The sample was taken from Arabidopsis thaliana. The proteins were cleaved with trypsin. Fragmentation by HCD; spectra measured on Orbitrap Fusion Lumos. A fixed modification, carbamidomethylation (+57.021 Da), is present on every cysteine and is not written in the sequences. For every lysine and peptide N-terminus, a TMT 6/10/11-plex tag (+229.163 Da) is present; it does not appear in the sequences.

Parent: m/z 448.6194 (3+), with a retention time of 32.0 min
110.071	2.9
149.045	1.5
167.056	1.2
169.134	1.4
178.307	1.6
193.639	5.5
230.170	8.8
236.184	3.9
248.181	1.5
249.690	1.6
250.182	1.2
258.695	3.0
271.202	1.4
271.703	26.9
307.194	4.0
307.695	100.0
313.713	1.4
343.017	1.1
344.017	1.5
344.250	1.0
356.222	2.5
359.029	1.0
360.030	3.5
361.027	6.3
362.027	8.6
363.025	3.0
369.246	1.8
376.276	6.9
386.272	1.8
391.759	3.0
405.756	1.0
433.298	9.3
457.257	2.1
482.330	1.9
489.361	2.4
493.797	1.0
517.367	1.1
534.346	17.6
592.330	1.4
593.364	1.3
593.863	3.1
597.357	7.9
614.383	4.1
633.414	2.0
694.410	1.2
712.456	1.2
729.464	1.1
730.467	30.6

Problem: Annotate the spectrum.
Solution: y(1) (376.276), y(2) (433.298), y(3) (534.346), y(4) (633.414), y(5) (730.467), b(1) (386.272), b(1)++ (193.639), b(2)++ (250.182), b(3) (614.383), b(3)++ (307.695), b(4)++ (356.222), b(5)++ (405.756), y(5)-H2O (712.456), b(2)-NH3 (482.330), b(3)-NH3 (597.357), b(4)-NH3 (694.410), whole tag (230.170)

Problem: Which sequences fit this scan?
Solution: RLDPVTGK [0.99]

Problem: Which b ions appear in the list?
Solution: b1, b2, b3, b4 and b5.